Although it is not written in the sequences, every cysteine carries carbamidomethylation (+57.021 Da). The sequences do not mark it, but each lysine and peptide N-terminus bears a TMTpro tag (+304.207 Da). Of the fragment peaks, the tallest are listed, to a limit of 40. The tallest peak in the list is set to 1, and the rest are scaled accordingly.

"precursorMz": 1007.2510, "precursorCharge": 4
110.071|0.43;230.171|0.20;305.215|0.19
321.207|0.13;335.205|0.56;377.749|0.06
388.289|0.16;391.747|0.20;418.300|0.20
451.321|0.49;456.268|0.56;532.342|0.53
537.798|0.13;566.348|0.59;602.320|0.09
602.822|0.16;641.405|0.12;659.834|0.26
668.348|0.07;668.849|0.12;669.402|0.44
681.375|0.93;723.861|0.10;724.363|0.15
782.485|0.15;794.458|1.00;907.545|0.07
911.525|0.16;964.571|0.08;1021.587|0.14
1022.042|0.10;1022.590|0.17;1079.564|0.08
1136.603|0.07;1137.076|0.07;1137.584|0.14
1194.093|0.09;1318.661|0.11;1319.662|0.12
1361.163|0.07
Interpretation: INHLEYEDQYKDDNFGEGNDGGILDDK
Chance of being right: 99%
Error: +0.0 ppm; Matched intensity: 84%; Bond coverage: 16 of 26; Protein: Double-strand-break repair protein rad21 homolog (RAD21, O60216); Location: 206-232; Species: Homo sapiens
Peak annotations:
y4	794.458
y3	681.375
y2	566.348
b5(2+)	456.268
b3(2+)	335.205
b2	532.342
y1	451.321
b3	669.402
immonium H	110.071
b8(2+)	659.834
b4(2+)	391.747
b1	418.300
whole tag	305.215
y7 M+1	1022.590
b5	911.525
b4	782.485
b9(2+) M+1	724.363
y7	1021.587
b6(2+)	537.798
a3	641.405
b8 M+1	1319.662
b8	1318.661
b9(2+)	723.861
b7(2+)	602.320
y6	964.571
y5	907.545

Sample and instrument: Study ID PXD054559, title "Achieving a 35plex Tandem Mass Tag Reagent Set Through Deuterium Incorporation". Source organism: Homo sapiens. Conditions of this sample: material: cells. For digestion, trypsin was used. Ion dissociation was performed by HCD.